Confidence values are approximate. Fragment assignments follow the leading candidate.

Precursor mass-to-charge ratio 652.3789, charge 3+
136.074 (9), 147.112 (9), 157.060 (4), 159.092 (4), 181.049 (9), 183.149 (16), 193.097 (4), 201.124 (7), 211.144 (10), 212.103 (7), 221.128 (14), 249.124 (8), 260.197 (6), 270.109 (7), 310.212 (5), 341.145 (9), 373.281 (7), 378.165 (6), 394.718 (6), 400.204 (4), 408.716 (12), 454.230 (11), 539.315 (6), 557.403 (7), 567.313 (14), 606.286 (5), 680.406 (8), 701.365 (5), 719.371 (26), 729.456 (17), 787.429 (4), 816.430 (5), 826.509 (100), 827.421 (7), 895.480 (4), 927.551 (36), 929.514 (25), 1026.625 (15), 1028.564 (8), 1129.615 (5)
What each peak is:
y_1 147.112
y_2 260.197
y_3 373.281
y_5 557.403
y_7 729.456
y_8 826.509
y_9 927.551
y_10 1026.625
b_5 606.286
b_6 719.371
b_7 816.430
b_7++ 408.716
b_8 929.514
b_9 1028.564
b_10 1129.615
b_6-H2O 701.365
b_7-NH3++ 400.204
a_2 193.097
int(LP-CO) 183.149
int(VT) 201.124
int(LP) 211.144
int(PGD) 270.109
int(PIV) 310.212
int(PGDA) 341.145
int(PGDAI) 454.230
int(PGDAIL) 567.313
Y immonium 136.074
Candidate: GYKEQLPIVTPGDAILLK
P(correct): 0.99
Monoisotopic mass: 1954.1139 Da
Intensity explained: 82%
Cleavages seen: 11 of 17
Source protein: Telomeric single stranded DNA binding POT1/Cdc13 domain-containing protein (SMACR_02602, A0A8S9A5N0)
Residues: 1715-1732
Taxon: Sordaria macrospora
Neutral mass: 1954.115 Da

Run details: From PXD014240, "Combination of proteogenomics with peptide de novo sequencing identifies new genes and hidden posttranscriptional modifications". The sample is from Sordaria macrospora. Protease used: trypsin.